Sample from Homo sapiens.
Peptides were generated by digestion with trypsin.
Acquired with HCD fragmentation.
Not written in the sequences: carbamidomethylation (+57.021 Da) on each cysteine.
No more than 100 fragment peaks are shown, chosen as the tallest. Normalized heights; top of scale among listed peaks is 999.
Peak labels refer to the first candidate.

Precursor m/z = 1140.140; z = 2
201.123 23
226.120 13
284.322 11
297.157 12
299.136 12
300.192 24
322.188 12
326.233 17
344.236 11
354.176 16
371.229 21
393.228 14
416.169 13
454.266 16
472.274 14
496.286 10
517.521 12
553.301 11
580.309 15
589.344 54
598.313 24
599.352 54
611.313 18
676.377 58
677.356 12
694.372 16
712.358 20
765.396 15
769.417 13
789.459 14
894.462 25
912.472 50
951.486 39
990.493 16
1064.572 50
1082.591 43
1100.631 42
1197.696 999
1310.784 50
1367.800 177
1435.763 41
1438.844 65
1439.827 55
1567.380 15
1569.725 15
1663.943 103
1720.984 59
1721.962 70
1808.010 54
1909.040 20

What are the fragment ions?
322.188 is y2 +FR | 393.228 is y3 +A | 589.344 is y5 +PV | 676.377 is y6 +S | 789.459 is y7 +L | 1100.631 is y10 +PTL | 1197.696 is y11 +P | 599.352 is y11 2+ | 1310.784 is y12 +L | 1367.800 is y13 +G | 1438.844 is y14 +A | 1663.943 is y16 +PQ | 1720.984 is y17 +G | 1808.010 is y18 +S | 1909.040 is y19 +T | 201.123 is b2 +SL | 300.192 is b3 +V | 371.229 is b4 +A | 472.274 is b5 +T | 912.472 is b10 | 1082.591 is b12 +GL | 454.266 is b5-H2O | 598.313 is b7-H2O | 894.462 is b10-H2O | 951.486 is b11-H2O | 1064.572 is b12-H2O | 226.120 is int(PQ) | 297.157 is int(PQA) | 354.176 is int(GPQA)

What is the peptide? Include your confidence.
* SLVATSGPQAGLPPTLLSPVAFR	very high, 99%

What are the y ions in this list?
y2, y3, y5, y6, y7, y10, y11, y12, y13, y14, y16, y17, y18 and y19.